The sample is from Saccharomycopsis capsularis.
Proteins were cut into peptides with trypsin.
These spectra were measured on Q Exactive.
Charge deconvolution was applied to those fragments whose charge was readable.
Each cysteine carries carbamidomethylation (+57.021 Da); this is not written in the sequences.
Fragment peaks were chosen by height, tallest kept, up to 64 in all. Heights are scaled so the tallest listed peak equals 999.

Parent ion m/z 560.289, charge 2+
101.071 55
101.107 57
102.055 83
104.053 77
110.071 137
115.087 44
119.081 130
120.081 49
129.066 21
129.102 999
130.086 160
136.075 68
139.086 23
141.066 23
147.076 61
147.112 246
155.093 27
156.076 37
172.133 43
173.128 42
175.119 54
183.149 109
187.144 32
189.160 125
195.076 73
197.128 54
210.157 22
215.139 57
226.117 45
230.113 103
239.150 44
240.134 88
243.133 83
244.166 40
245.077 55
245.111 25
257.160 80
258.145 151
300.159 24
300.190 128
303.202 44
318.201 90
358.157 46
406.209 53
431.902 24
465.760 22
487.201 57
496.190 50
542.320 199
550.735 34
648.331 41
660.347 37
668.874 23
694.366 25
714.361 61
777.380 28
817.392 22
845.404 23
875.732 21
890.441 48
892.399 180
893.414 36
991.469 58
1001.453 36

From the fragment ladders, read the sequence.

Given a precursor m/z of 560.289 and a charge of 2+, the neutral mass equals 1118.563 Da.

The y ions, taken from the C-terminus, build up from water plus a proton (19.018):
y1 147.112: +128.094 = K
y3 406.209: +259.097 = possibly C(+57.02) + V, or M + Q (order not shown)
y5 648.331: +242.122 = possibly E + L/I, or K + N (order not shown)
y6 777.380: +129.049 = E
y7 892.399: +115.019 = D
y8 991.469: +99.070 = V
Taking the last y ion from MH+ leaves 128.10 = K

Take a proton (1.007) as the start and read the b series from the N-terminus:
b? 714.361: +713.354 = an open gap
b? 845.404: +131.043 = M
Subtract the last b ion from the whole peptide (MH+, less water): 256.16 = possibly K + Q (order not shown)

Joining the ladders at b 845.404 and y 147.112: 128.06 = Q

Putting the steps together: KVDE<242.122>MQK. This is not a full sequence.

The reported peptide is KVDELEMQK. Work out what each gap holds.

Gap 242.122 -> LE (242.127)
Total: 1118.564 Da calculated, 1118.563 Da from the precursor.

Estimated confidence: 99%
Identified fragments:
m/z 129.102: y1-H2O
m/z 147.112: y1
m/z 892.399: y7
m/z 130.086: y1-NH3
m/z 258.145: y2-NH3
m/z 102.055: imm. E
m/z 257.160: y2-H2O
m/z 104.053: imm. M
m/z 714.361: b6
m/z 991.469: y8
m/z 487.201: internal DELE
m/z 101.107: a1
m/z 101.071: imm. Q
m/z 406.209: y3
m/z 358.157: internal DEL
m/z 648.331: y5
m/z 777.380: y6
m/z 845.404: b7
m/z 210.157: b2-H2O